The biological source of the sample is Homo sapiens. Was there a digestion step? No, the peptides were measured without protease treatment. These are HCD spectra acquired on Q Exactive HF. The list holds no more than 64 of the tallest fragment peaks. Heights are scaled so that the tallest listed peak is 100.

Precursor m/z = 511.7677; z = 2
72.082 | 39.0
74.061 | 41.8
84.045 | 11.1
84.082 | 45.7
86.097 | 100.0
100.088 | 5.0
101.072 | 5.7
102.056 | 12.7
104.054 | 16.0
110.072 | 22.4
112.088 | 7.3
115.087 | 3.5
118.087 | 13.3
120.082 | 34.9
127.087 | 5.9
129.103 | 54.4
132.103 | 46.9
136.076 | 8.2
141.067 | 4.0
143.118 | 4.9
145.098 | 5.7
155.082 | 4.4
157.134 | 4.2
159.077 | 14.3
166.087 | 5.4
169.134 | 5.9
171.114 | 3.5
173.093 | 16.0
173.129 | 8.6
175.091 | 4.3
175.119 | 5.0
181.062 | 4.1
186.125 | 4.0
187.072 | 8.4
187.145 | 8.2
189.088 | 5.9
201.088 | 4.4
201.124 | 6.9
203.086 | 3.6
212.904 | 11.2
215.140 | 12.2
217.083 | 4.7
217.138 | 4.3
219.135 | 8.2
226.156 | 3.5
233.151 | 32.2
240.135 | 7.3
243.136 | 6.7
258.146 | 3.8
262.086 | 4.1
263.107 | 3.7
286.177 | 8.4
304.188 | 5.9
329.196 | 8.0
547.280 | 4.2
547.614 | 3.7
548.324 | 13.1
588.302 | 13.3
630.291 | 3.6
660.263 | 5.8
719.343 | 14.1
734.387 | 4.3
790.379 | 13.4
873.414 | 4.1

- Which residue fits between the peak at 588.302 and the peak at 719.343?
  The residue mass of methionine (M) is 131.040, which matches the gap of 131.041.

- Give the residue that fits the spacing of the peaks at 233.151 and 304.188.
  gap=71.037; residue=alanine (A); residue mass=71.037

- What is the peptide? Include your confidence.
  KETASAMATL - 99%

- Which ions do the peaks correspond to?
  86.097 is Imm-L/I; 132.103 is y1; 84.082 is Imm-K-17; 74.061 is Imm-T; 233.151 is y2; 104.054 is Imm-M; 719.343 is b7; 790.379 is b8; 588.302 is b6; 102.056 is Imm-E; 215.140 is y2-18; 84.045 is Imm-E-18; 286.177 is y3-18; 240.135 is b2-18; 304.188 is y3; 873.414 is b9-18; 258.146 is b2

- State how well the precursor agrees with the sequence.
  Theoretical m/z = 511.7630, thus error = +9.2 ppm.

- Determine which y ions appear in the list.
  y1, y2 and y3.

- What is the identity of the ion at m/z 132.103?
  That peak, m/z 132.103, is y1: the last residue (L), charge 1+.